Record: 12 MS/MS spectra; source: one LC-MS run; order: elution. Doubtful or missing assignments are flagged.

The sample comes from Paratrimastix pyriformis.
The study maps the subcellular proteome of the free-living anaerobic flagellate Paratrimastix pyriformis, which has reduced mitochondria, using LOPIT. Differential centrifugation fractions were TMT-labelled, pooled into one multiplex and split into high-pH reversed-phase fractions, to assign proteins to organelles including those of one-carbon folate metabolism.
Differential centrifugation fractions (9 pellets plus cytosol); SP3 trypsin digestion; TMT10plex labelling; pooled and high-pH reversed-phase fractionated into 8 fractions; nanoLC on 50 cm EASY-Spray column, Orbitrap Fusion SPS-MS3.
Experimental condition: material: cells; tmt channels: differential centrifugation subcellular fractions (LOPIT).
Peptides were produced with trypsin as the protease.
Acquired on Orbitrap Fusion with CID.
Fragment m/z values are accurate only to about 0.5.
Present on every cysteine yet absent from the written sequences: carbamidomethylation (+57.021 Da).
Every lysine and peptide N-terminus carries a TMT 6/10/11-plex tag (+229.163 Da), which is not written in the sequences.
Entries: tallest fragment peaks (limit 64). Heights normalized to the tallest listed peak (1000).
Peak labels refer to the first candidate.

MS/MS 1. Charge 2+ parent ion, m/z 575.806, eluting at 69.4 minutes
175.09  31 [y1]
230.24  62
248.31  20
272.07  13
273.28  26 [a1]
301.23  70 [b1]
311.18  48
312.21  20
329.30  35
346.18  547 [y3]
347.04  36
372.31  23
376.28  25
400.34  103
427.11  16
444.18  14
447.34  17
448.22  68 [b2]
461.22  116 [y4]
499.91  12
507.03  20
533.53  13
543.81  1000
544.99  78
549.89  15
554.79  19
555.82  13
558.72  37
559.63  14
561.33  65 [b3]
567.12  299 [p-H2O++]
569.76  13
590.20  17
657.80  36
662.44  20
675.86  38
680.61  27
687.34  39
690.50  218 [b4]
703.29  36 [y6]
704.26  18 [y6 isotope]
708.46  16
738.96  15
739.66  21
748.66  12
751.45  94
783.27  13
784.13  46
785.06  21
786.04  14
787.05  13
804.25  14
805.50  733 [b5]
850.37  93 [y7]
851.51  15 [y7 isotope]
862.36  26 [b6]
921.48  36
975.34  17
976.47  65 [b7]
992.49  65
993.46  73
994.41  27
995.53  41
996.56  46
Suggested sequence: AFLEN[Deamidated]GNR [firm]
Modified residues: deamidation on N5
Bond coverage: 7 of 7
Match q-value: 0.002
Protein's organism: Paratrimastix pyriformis
Residues the ladder does not order: none

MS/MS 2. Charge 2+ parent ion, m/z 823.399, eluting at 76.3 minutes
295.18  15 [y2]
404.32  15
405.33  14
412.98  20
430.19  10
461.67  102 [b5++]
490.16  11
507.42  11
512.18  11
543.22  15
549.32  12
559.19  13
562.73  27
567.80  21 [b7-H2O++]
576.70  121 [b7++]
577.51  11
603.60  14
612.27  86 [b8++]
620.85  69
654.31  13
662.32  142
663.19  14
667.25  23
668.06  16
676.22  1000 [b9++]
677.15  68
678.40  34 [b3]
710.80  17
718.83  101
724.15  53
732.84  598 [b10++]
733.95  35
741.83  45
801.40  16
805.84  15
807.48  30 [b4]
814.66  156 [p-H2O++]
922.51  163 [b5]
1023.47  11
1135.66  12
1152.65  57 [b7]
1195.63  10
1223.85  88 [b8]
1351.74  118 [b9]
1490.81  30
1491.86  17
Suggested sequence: YREEDTEAQLY [firm]
Modified residues: only the fixed ones
Bond coverage: 7 of 10
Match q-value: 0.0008
Protein's organism: Paratrimastix pyriformis
Residues the ladder does not order: Y1-E3, T6-E7

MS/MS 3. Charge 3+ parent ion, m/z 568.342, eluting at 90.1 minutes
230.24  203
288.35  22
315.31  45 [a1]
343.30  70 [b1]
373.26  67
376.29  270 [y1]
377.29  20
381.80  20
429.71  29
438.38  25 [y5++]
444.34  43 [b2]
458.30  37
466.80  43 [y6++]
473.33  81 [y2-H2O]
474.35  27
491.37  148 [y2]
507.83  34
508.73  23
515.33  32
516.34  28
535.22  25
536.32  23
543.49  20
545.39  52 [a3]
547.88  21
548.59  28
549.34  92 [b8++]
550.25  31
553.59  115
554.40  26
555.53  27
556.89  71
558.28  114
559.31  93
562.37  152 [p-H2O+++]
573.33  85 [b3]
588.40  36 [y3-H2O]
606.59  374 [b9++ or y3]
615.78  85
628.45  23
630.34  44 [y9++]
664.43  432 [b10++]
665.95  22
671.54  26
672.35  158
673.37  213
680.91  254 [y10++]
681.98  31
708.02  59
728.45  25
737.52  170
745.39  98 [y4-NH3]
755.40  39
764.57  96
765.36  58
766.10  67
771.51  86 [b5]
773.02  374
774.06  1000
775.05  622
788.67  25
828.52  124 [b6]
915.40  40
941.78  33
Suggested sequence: LTEVVGIRDDK [firm]
Modified residues: only the fixed ones
Bond coverage: 8 of 10
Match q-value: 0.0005
Protein's organism: Paratrimastix pyriformis
Residues the ladder does not order: I7-R8

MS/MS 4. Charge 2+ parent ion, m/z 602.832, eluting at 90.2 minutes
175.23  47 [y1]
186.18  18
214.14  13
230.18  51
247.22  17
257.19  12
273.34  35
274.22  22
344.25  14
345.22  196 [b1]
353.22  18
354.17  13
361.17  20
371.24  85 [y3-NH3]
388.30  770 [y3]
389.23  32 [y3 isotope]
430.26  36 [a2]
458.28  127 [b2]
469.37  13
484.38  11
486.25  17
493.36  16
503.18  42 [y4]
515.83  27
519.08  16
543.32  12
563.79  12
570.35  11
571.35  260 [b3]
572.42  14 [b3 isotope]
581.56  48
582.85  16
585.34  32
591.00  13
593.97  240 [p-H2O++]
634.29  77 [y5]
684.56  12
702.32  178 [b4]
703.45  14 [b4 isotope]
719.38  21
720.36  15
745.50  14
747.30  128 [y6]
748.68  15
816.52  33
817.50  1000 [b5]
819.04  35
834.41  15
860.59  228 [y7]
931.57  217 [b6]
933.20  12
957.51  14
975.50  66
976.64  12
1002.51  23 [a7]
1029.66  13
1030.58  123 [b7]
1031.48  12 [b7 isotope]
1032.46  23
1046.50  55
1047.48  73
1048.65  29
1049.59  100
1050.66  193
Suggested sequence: DLLMDNVR [firm]
Modified residues: only the fixed ones
Bond coverage: 7 of 7
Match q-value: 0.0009
Protein's organism: Paratrimastix pyriformis
Residues the ladder does not order: none

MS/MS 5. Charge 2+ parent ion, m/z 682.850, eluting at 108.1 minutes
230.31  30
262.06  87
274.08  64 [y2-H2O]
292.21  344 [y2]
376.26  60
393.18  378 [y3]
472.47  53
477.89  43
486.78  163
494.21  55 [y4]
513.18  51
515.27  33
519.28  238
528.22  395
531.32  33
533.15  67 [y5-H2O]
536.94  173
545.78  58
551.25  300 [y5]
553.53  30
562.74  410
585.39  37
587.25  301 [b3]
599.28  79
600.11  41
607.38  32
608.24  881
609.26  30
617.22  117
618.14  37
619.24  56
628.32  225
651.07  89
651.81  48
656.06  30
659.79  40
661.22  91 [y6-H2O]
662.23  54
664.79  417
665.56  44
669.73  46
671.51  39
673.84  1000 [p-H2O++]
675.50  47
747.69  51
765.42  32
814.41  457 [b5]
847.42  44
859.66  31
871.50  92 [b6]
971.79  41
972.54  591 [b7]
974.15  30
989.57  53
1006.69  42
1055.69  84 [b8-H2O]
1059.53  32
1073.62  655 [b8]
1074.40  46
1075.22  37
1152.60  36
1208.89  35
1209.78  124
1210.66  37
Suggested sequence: IEDVQGTTCL [firm]
Modified residues: only the fixed ones
Bond coverage: 5 of 9
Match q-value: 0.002
Protein's organism: Paratrimastix pyriformis
Residues the ladder does not order: I1-D3, V4-Q5, C9-L10

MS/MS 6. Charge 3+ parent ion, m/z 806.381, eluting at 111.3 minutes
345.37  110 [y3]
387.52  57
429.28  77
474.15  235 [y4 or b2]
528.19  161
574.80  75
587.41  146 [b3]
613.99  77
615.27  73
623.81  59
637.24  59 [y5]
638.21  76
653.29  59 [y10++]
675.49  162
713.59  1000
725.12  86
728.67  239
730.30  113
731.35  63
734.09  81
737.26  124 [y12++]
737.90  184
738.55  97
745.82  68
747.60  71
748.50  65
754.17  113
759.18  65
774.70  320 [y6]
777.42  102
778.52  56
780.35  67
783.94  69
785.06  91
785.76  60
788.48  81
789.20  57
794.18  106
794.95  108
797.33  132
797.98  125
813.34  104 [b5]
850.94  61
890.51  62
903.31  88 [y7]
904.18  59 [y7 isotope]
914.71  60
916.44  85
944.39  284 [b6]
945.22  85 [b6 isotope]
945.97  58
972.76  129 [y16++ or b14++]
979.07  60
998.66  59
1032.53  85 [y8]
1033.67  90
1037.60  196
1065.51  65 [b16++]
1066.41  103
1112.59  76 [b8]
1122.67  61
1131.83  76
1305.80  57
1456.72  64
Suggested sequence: EDIPQ[Deamidated]MPASWEEHYEGLR [good]
Modified residues: deamidation on Q5
Bond coverage: 10 of 17
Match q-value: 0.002
Protein's organism: Paratrimastix pyriformis
Residues the ladder does not order: E1-I3, P4-Q5, P7-A8, S9-W10, Y14-E15, L17-R18

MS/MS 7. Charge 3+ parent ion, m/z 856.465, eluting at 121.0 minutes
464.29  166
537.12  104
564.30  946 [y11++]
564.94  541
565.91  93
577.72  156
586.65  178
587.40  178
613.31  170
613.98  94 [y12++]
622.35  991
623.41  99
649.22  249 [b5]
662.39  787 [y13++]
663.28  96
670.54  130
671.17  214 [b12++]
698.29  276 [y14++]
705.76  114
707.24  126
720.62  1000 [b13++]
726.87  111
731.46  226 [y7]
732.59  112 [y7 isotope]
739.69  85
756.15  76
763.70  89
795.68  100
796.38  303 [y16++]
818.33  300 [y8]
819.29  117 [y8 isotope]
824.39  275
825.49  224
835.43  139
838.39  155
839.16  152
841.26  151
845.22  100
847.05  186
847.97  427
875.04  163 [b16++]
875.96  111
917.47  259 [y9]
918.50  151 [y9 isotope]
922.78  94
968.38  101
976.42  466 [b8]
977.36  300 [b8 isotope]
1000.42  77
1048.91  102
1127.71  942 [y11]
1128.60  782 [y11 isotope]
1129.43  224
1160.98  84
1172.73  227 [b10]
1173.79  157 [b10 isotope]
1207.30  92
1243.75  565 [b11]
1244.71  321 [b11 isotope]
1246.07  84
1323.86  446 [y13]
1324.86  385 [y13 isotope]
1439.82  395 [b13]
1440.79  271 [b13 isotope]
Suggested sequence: SSASSPETPVAPVPIVSPSVAAMR at M+1 [good]
Modified residues: only the fixed ones
Bond coverage: 9 of 23
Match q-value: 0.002
Protein's organism: Paratrimastix pyriformis
Residues the ladder does not order: S1-S5, P6-T8, P9-V10, P14-I15, P18-R24

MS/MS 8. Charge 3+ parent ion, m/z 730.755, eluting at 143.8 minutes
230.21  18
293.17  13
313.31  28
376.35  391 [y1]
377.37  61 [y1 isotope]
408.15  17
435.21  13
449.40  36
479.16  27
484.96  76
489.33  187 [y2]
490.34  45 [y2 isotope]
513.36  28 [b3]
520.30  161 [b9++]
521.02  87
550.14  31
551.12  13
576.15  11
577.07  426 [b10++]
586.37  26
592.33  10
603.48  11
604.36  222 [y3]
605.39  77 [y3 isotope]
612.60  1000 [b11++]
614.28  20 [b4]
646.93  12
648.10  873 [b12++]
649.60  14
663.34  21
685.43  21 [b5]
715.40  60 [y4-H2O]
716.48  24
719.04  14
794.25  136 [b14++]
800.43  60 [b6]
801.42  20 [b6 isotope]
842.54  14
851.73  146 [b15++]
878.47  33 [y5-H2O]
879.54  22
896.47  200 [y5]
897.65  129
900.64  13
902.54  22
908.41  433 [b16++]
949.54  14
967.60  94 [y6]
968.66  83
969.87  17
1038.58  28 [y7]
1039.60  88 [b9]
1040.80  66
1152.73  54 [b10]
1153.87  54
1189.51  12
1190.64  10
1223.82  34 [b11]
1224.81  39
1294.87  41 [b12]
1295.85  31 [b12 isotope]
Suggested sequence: LGITADPAALAAYEDLK [firm]
Modified residues: only the fixed ones
Bond coverage: 11 of 16
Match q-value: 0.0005
Protein's organism: Paratrimastix pyriformis
Residues the ladder does not order: L1-I3, P7-A9, Y13-E14

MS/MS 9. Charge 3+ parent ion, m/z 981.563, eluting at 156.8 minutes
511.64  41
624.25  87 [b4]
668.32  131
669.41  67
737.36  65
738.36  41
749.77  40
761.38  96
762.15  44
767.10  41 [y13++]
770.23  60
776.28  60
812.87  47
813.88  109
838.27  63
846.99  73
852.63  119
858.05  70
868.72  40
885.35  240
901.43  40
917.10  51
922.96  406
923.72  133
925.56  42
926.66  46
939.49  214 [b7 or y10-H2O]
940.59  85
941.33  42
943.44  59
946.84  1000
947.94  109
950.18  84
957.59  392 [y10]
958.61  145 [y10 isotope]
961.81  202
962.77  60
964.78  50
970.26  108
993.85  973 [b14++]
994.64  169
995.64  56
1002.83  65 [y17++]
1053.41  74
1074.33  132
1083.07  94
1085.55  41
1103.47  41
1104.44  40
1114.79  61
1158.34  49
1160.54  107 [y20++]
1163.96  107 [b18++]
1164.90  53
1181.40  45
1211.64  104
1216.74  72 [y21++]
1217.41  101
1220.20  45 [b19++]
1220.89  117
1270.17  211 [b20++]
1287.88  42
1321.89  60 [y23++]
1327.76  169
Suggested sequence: APILITTPM[Oxidation]VQSMKPGSVIVDLAS [fair]; else APILITTPMVQSM[Oxidation]KPGSVIVDLAS [speculative]
Too few site-determining ions to place the modification firmly.
Protein's organism: Paratrimastix pyriformis

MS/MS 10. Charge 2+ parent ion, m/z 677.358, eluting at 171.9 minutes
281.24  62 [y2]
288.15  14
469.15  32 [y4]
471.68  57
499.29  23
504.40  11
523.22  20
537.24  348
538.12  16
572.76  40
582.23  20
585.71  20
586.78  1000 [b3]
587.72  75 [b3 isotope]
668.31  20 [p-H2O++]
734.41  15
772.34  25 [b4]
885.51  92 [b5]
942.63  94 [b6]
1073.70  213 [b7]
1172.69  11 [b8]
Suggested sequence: IDQWIGMVY [firm]
Modified residues: only the fixed ones
Bond coverage: 6 of 8
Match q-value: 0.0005
Protein's organism: Paratrimastix pyriformis
Residues the ladder does not order: I1-Q3

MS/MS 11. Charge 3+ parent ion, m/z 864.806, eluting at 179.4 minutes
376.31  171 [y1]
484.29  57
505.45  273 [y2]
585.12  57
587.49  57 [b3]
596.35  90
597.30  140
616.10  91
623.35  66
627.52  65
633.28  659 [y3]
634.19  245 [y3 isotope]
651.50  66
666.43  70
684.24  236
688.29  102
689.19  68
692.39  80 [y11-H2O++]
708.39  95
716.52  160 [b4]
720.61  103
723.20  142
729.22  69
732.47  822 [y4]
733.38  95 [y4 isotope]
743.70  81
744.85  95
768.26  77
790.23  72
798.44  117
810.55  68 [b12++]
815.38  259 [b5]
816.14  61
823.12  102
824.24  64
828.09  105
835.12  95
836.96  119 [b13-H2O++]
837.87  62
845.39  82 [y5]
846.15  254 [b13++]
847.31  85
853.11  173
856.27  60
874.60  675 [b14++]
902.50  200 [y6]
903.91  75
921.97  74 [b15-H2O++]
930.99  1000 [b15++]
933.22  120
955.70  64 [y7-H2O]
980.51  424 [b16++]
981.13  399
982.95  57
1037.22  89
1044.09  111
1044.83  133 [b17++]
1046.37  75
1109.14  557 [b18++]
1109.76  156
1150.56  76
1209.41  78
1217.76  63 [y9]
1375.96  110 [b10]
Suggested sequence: LLMEVGW[Trp->Kynurenin]EALEDAGLVQEK [good]
Modified residues: oxidation to kynurenine on W7
Bond coverage: 11 of 18
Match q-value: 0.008
Protein's organism: Paratrimastix pyriformis
Residues the ladder does not order: L1-M3, G6-L10, E11-D12

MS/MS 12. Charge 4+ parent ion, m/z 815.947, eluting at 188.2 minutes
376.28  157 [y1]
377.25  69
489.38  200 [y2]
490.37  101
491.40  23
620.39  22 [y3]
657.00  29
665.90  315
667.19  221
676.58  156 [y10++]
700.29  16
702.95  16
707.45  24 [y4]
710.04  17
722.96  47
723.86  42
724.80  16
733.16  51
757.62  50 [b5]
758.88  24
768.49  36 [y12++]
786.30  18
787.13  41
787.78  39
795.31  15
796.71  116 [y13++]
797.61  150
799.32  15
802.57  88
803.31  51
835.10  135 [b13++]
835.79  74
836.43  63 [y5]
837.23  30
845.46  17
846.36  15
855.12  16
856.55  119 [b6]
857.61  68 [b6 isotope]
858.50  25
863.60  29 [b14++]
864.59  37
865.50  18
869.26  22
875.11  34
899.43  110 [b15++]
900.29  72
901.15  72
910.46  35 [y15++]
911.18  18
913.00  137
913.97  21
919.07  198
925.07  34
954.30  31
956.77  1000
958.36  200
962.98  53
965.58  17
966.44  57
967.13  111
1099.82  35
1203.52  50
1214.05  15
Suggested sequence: FIGPLVPMLDENLGALPPAVEESMLK with a sodium ion in place of a proton (+21.982 Da); the site is not settled [good]
Protein's organism: Paratrimastix pyriformis